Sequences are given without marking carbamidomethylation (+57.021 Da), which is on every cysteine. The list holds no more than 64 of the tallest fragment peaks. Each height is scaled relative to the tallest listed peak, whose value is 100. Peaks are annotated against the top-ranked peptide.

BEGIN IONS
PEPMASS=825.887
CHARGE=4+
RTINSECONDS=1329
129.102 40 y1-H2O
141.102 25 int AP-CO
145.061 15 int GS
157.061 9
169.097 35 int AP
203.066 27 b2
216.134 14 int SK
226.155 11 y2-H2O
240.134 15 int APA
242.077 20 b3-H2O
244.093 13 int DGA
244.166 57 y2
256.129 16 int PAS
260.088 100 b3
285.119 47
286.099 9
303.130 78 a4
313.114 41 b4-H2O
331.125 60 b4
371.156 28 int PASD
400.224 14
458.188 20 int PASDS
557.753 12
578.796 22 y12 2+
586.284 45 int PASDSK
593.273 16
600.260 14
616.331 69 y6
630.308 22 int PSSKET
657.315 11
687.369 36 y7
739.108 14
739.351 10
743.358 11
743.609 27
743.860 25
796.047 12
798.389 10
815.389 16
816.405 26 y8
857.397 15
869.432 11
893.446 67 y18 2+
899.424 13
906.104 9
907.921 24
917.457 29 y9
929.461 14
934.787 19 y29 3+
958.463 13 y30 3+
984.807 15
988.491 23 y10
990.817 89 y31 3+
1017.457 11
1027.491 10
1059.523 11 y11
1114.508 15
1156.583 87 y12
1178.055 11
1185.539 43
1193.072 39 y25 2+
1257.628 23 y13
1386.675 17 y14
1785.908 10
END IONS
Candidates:
* SDGAPASDSKPGSSEAAPSSKETPAATEAPSSTPK: 0.99
Mods: none | Calculated monoisotopic mass: 3299.5277 Da | Cleavages seen: 17 of 34 | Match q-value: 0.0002

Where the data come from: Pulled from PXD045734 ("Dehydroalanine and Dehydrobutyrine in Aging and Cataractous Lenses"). The sample under study is from Homo sapiens. The sample: material: lens fiber cells; extract: urea-insoluble fraction. Digestion enzyme: trypsin. MS2 spectra: HCD, acquired on Q Exactive.